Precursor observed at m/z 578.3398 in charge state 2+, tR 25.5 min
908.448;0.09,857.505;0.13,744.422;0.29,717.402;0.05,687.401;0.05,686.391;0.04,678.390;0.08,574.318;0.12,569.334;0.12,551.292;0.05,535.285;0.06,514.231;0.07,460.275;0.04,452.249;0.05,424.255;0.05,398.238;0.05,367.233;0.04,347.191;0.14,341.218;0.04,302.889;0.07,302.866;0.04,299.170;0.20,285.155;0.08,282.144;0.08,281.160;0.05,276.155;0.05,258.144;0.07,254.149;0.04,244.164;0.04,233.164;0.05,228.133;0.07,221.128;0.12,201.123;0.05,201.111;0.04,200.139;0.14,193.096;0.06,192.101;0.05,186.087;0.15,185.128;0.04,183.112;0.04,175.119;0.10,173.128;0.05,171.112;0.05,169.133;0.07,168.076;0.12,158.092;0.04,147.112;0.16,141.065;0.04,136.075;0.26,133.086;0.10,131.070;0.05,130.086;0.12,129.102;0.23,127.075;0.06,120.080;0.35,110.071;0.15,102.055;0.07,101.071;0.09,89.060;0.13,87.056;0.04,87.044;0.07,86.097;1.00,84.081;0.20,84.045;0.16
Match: QGLLGINIAEK
Confidence: very strong
Formula: C51H90N14O16
Theoretical neutral mass: 1154.6659 Da
Explained intensity: 63%
Order not fixed by the main ion series: Q1-G2
Identified fragments: 84.045 imm E-H2O, 84.081 imm K-NH3, 86.097 imm L/I, 87.056 imm N, 101.071 a1, 102.055 imm E, 129.102 y1-H2O, 130.086 y1-NH3, 147.112 y1, 158.092 a2, 168.076 b2-H2O, 171.112 internal GL, 185.128 internal IA, 186.087 b2, 200.139 internal IN-CO, 228.133 internal IN, 258.144 y2-H2O, 276.155 y2, 281.160 b3-H2O, 282.144 b3-NH3, 285.155 internal GIN, 299.170 b3, 341.218 internal INI, 347.191 y3, 398.238 internal LGIN, 452.249 b5-NH3, 460.275 y4, 569.334 precursor-H2O 2+, 574.318 y5, 678.390 b7-H2O, 687.401 y6, 744.422 y7, 857.505 y8

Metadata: Organism: Mus musculus. Sample details: genotype: wild type; treatment: anti-MCCA antibody pull-down. The proteins had been digested by trypsin. These are HCD spectra acquired on Q Exactive.